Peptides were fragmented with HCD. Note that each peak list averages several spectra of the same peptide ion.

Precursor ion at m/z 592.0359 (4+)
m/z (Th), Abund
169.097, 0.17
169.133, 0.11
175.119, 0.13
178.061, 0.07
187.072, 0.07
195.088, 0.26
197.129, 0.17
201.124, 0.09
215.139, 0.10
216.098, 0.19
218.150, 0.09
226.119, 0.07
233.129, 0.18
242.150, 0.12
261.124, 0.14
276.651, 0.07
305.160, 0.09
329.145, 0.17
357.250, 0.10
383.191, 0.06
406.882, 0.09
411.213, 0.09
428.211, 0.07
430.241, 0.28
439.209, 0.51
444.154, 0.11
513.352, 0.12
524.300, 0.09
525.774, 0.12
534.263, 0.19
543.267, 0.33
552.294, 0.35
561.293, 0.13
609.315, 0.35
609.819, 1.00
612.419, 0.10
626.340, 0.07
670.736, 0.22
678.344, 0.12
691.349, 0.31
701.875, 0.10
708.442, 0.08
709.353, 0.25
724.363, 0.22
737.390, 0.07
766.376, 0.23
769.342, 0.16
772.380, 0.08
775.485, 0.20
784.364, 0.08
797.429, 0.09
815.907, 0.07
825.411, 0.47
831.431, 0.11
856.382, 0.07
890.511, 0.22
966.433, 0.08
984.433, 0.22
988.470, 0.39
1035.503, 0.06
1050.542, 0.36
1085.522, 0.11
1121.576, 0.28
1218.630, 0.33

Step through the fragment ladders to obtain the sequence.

A precursor at m/z 592.0359 with charge 4+ means a neutral mass of 2364.114 Da.

Reading the y ions from the C-terminus, with water plus a proton (19.018) as the start:
y ion 357.250: +338.232 = a gap of unknown composition
y ion 513.352: +156.102 = R
y ion 612.419: +99.067 = V
y ion 775.485: +163.066 = Y
y ion 890.511: +115.026 = D
y ion 1050.542: +160.031 = perhaps C + G (order unknown)
y ion 1121.576: +71.034 = A
y ion 1218.630: +97.054 = P
Mass difference, last y ion to MH+: 1146.49 = a gap of unknown composition

Series: b; read from: N-terminus; start: a proton (1.007):
b2 195.088: +194.081 = perhaps G + H (order unknown)
b4 439.209: +244.121 = perhaps F + P, or L/I + M (order unknown)
b5 552.294: +113.085 = L/I
b6 609.315: +57.021 = G
b ion 769.342: +160.027 = perhaps C + G (order unknown)
b ion 856.382: +87.040 = S
b ion 984.433: +128.051 = Q

Across the two ladders, b 984.433 to the complement of y 1218.630: 163.07 = Y

Result: [194.081 Da][244.121 Da]LG[160.027 Da]SQYPA[160.031 Da]DYVR[338.232 Da], incomplete where a mass is shown. Any L could be I.

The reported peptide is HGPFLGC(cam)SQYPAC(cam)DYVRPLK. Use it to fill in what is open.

194.081: HG, 194.080 by calculation
244.121: PF, 244.121 by calculation
160.027: C(cam), 160.031 by calculation
160.031: C(cam), 160.031 by calculation
338.232: PLK, 338.232 by calculation
The peptide's calculated mass is 2364.114 Da.

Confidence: 99%
Fragment annotation: internal PA at 169.097, b2 at 195.088, internal SQ at 216.098, internal YP-CO at 233.129, internal YP at 261.124, b5++ at 276.651, b6++ at 305.160, y3 at 357.250, y10+++ at 406.882, a4 at 411.213, b4 at 439.209, internal PAC(cam)D at 444.154, y4 at 513.352, a5 at 524.300, y8++ at 525.774, internal DYVR at 534.263, b5 at 552.294, y9++ at 561.293, b6 at 609.315, y10++ at 609.819, y5 at 612.419, y11++ at 691.349, b7 at 769.342, y6 at 775.485, b8 at 856.382, y7 at 890.511, b9-H2O at 966.433, b9 at 984.433, y8 at 1050.542, y9 at 1121.576, y10 at 1218.630